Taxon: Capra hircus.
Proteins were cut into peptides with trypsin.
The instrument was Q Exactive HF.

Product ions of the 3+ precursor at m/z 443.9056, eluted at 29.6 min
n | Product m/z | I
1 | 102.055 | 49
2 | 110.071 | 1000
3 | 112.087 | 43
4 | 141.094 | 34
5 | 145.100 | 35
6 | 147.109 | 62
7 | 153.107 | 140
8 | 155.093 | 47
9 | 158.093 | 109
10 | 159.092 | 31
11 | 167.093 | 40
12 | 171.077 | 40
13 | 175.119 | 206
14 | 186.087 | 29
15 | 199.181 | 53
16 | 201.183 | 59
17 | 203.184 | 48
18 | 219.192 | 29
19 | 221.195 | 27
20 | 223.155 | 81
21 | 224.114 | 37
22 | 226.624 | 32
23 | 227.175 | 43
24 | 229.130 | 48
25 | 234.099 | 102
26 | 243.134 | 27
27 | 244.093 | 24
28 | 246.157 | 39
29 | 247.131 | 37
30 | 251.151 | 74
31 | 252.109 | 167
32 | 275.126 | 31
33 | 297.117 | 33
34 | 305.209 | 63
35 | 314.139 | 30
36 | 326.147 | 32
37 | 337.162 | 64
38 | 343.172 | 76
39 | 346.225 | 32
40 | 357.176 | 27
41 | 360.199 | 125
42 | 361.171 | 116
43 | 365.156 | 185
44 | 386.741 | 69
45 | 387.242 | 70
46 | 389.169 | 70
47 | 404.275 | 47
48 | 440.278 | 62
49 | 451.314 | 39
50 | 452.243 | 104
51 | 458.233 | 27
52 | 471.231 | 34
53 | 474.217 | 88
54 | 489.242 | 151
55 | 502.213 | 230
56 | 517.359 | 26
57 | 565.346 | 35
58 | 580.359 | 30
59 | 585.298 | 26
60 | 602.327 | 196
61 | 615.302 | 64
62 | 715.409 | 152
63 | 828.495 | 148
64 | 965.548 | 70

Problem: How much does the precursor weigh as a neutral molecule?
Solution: 1328.695 Da = 3 × (m/z − 1.00728).

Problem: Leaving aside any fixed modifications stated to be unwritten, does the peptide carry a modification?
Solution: Yes, the peptide bears acetylation on the N-terminus.

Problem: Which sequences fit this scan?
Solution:
1) [Acetyl]-AGGHHLLLENAR - 99%

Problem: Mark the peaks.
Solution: 102.055 (imm(E)), 110.071 (imm(H)), 112.087 (imm(R-17)), 158.093 (y1-17), 171.077 (b2), 175.119 (y1), 186.087 (internal NA), 199.181 (internal LL-28), 223.155 (internal HL-28), 227.175 (internal LL), 229.130 (y2-17), 243.134 (internal LE), 244.093 (internal EN), 246.157 (y2), 247.131 (internal HH-28), 251.151 (internal HL), 252.109 (internal GGH), 275.126 (internal HH), 337.162 (a4), 343.172 (y3-17), 357.176 (internal LEN), 360.199 (y3), 365.156 (b4), 389.169 (internal GGHH), 471.231 (y4-18), 489.242 (y4), 502.213 (b5), 585.298 (y5-17), 602.327 (y5), 615.302 (b6), 715.409 (y6), 828.495 (y7), 965.548 (y8)

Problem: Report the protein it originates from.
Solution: Probable imidazolonepropionase (AMDHD1, A0A452FVI0), residues 2 to 13; number of other genes with the same peptide: 1.